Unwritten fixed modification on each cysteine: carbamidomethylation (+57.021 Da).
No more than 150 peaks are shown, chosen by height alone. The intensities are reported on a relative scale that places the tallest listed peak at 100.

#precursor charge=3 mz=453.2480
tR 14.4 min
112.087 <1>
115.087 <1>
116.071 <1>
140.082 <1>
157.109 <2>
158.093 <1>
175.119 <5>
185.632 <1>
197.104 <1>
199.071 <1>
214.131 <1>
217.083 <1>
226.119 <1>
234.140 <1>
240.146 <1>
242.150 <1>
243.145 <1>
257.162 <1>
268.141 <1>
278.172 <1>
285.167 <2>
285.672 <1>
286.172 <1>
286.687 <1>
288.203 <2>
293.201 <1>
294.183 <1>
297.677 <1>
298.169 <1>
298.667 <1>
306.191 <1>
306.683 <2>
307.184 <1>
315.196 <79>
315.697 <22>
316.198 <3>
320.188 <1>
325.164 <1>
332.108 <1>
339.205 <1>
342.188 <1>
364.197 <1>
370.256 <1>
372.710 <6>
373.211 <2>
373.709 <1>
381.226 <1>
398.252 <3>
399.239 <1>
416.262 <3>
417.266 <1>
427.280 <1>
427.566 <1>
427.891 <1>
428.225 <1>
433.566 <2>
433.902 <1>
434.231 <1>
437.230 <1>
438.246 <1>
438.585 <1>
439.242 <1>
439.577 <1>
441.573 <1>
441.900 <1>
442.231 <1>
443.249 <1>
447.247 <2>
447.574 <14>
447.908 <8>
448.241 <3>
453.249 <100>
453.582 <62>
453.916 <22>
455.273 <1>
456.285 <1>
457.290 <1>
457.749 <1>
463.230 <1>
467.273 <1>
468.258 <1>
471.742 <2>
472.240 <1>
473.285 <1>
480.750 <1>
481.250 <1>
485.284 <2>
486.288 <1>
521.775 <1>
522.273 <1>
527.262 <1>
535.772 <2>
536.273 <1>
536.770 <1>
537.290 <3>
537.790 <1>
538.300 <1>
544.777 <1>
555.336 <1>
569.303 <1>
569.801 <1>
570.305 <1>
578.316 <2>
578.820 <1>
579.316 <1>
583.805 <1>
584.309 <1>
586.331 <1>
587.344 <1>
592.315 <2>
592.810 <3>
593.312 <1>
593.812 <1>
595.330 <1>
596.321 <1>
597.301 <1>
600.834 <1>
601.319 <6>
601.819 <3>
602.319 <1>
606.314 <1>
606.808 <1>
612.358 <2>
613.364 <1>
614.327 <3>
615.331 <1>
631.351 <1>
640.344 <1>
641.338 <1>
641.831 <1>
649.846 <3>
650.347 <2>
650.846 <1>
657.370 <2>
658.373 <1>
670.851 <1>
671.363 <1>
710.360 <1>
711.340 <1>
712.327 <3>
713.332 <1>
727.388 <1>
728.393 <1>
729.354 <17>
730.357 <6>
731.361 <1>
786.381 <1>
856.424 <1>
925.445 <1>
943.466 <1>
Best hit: RQLSEDGRQLR
Assignment confidence: 0.99
Modifications: none
Formula: C54H96N22O19
Error: -0.0 ppm
Explained intensity: 91%
Bonds covered: 10 of 10
Neutral mass: 1356.722 Da
Residues whose order the peaks leave open: none
Fragment ions: [(112.087, "R-NH3 immonium"), (157.109, "y1-H2O"), (158.093, "y1-NH3"), (175.119, "y1"), (199.071, "int(SE-H2O)"), (214.131, "int(GR)"), (217.083, "int(SE)"), (234.140, "b4-H2O²⁺"), (242.150, "int(QL)"), (243.145, "b4²⁺"), (268.141, "b2-NH3"), (278.172, "y4-NH3²⁺"), (285.167, "b2"), (286.172, "b2 M+1"), (286.687, "y4²⁺"), (288.203, "y2"), (306.683, "y5-NH3²⁺"), (307.184, "y5-NH3²⁺ M+1"), (315.196, "y5²⁺"), (315.697, "y5²⁺ M+1"), (316.198, "y5²⁺ M+2"), (332.108, "int(SED)"), (342.188, "int(GRQ)"), (364.197, "y6-NH3²⁺"), (370.256, "a3"), (372.710, "y6²⁺"), (373.211, "y6²⁺ M+1"), (381.226, "b3-NH3"), (398.252, "b3"), (399.239, "y3-NH3"), (416.262, "y3"), (417.266, "y3 M+1"), (437.230, "y7²⁺"), (447.247, "precursor-H2O³⁺"), (447.574, "precursor-NH3³⁺"), (447.908, "precursor-NH3³⁺ M+1"), (448.241, "precursor-NH3³⁺ M+2"), (453.249, "precursor³⁺"), (453.582, "precursor³⁺ M+1"), (453.916, "precursor³⁺ M+2"), (455.273, "int(GRQL)"), (457.290, "a4"), (463.230, "b8-NH3²⁺"), (467.273, "b4-H2O"), (468.258, "b4-NH3"), (471.742, "b8²⁺"), (472.240, "b8²⁺ M+1"), (480.750, "y8²⁺"), (481.250, "y8²⁺ M+1"), (485.284, "b4"), (486.288, "b4 M+1"), (527.262, "b9-NH3²⁺"), (535.772, "b9²⁺"), (536.273, "b9²⁺ M+1"), (536.770, "b9²⁺ M+2"), (537.290, "y9²⁺"), (537.790, "y9²⁺ M+1"), (555.336, "y4-NH3"), (583.805, "b10-NH3²⁺"), (584.309, "b10-NH3²⁺ M+1"), (586.331, "a5"), (592.315, "b10²⁺"), (592.810, "y10-NH3²⁺"), (593.312, "y10-NH3²⁺ M+1"), (593.812, "y10-NH3²⁺ M+2"), (596.321, "b5-H2O"), (597.301, "b5-NH3"), (601.319, "y10²⁺"), (601.819, "y10²⁺ M+1"), (602.319, "y10²⁺ M+2"), (612.358, "y5-NH3"), (613.364, "y5-NH3 M+1"), (614.327, "b5"), (615.331, "b5 M+1"), (711.340, "b6-H2O"), (712.327, "b6-NH3"), (713.332, "b6-NH3 M+1"), (727.388, "y6-NH3"), (728.393, "y6-NH3 M+1"), (729.354, "b6"), (730.357, "b6 M+1"), (731.361, "b6 M+2"), (786.381, "b7"), (856.424, "y7-NH3"), (925.445, "b8-NH3"), (943.466, "y8-NH3")]

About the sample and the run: Experimental condition: run type: standard. The data were collected using HCD fragmentation. Material: synthetic peptides.